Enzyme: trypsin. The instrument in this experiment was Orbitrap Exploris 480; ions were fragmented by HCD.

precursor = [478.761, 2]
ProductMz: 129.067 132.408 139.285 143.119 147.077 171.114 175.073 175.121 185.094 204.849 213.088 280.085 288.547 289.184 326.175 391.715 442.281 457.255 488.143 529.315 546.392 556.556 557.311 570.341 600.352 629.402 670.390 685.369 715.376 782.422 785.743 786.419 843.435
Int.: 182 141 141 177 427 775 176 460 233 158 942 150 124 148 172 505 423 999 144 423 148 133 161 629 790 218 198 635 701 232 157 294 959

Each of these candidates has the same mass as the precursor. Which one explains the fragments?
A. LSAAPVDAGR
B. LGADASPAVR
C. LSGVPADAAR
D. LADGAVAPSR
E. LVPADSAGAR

Option B: LGADASPAVR. The b and y ion matches total 3 for A, 8 for B, 2 for C, 4 for D and 2 for E.

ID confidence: confident, 99%
Explained peaks:
ion	m/z
y1	175.121
y4	442.281
y5	529.315
y6	600.352
y7	715.376
y8	786.419
y9	843.435
b2	171.114
a2	143.119
int(GA)	129.067
int(SP)	185.094